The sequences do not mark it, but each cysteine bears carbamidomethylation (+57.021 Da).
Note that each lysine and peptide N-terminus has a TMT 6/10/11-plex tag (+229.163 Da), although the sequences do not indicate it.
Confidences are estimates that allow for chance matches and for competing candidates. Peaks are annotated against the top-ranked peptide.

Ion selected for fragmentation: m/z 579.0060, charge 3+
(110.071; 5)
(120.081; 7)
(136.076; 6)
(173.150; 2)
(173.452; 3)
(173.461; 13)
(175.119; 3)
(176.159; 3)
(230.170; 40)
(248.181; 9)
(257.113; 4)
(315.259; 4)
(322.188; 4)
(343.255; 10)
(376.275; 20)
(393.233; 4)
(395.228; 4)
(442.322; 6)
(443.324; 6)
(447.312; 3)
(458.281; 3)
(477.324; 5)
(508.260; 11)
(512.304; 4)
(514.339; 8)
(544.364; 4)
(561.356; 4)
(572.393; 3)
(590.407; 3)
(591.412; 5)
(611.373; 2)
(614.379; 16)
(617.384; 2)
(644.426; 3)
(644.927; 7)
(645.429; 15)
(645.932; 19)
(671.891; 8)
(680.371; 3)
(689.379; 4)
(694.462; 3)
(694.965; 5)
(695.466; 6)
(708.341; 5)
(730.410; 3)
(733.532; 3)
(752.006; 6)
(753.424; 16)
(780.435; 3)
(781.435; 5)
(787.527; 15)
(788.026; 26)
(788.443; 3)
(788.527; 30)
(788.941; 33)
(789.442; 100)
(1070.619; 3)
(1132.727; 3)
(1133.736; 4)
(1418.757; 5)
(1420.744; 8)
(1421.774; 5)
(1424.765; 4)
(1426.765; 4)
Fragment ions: [(376.275, "y1+ +K"), (733.532, "y2+ +K"), (514.339, "y4++ +FF"), (614.379, "y6++ +AE"), (671.891, "y7++ +D"), (393.233, "b1+ +Y"), (508.260, "b2+ +D"), (708.341, "b4+ +AE"), (680.371, "b7++ +FFK"), (120.081, "immonium F"), (136.076, "immonium Y"), (230.170, "cleaved tag")]
First choice: YDAEFFKK 0.98
Mass error: +0.0 ppm; Matched intensity: 23%; Cleavages seen: 5 of 7; Taxon: Homo sapiens; Precursor neutral mass: 1733.996 Da

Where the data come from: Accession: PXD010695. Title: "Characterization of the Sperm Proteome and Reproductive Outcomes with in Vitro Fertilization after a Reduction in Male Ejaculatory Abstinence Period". The sample was prepared from Homo sapiens. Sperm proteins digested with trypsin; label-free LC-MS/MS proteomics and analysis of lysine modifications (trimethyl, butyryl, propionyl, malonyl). Recorded for this sample: material: sperm from semen; clinical group: normal. Cleaved with trypsin. The instrument was Orbitrap Fusion, and the fragmentation method was HCD.